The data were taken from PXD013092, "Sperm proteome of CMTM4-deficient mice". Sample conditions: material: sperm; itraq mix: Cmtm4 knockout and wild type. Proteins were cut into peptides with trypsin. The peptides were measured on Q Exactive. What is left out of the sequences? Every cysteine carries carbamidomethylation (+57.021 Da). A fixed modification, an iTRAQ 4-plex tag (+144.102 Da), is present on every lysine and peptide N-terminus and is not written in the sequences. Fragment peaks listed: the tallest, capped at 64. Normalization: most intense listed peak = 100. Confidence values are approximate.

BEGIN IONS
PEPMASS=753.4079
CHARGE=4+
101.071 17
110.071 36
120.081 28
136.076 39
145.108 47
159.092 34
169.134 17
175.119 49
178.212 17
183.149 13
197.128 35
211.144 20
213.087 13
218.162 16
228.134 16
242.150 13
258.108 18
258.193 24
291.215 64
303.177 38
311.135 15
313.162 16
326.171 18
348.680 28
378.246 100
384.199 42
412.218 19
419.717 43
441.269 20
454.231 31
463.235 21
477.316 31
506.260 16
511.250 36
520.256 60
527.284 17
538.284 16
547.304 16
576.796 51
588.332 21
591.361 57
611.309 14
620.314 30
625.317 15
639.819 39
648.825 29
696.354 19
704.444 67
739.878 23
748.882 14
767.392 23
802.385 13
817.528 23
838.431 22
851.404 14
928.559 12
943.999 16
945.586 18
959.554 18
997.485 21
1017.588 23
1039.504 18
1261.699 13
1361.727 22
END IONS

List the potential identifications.
AGHQSAAASNLSGLSLQEAQQILNVSK [secure]

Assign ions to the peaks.
mz,ion
378.246,y2
704.444,y5
291.215,y1
520.256,b10 2+
591.361,y4
576.796,b11 2+
145.108,cleaved tag
419.717,b8 2+
384.199,b7 2+
639.819,b13-H2O 2+
511.250,b10-H2O 2+
110.071,Imm-H
477.316,y3
454.231,b9-H2O 2+
620.314,b12 2+
648.825,b13 2+
348.680,b6 2+
739.878,b15-H2O 2+
767.392,b7
817.528,y6
838.431,b8
463.235,b9 2+
696.354,b6
1039.504,b10
945.586,y7
258.108,int QE
101.071,Imm-Q
538.284,b4
313.162,b5 2+
228.134,int NL
625.317,b5
748.882,b15 2+
611.309,b12-H2O 2+
242.150,int LQ
928.559,y7-NH3

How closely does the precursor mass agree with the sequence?
Calculation gives m/z 753.4095, hence an error of -2.1 ppm.

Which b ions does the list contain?
b4, b5, b6, b7, b8, b9, b10, b11, b12, b13 and b15.

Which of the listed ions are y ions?
y1, y2, y3, y4, y5, y6 and y7.